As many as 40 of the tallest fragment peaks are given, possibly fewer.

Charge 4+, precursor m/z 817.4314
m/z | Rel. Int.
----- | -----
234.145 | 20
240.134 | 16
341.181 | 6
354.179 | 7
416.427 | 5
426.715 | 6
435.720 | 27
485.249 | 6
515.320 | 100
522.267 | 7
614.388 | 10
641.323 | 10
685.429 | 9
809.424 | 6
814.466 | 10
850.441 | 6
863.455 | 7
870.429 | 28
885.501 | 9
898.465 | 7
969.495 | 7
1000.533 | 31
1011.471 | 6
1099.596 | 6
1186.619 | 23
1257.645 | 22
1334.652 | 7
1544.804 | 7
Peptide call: QGSISSVQTVPVPAANSVSTVASVDAEAVPAISK
Match probability: 90%
Modifications: none | Molecular formula: C140H236N38O51 | Precursor error: -2.3 ppm | Cleavages seen: 11 of 33 | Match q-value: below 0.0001 | Protein match: Biotin carboxyl carrier protein of acetyl-CoA carboxylase (bccP, Q8DSN7) | Residues: 28-61 | Organism: Streptococcus mutans | Neutral mass: 3265.696 Da
Matched peaks: 234.15 y2; 240.13 PAA internal; 354.18 PAAN internal; 515.32 y5; 614.39 y6; 641.32 b7-18; 685.43 y7; 814.47 y8; 870.43 b9-18; 885.50 y9; 969.50 b10-18; 1000.53 y10; 1099.60 y11; 1186.62 y12; 1257.65 y13; 1544.80 y16

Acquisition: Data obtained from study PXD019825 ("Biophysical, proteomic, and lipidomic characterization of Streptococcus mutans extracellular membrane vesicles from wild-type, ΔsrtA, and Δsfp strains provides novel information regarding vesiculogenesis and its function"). The sample under study is from Streptococcus mutans serotype C. Protein digestion was performed with trypsin. What were the spectra measured on? Q Exactive HF.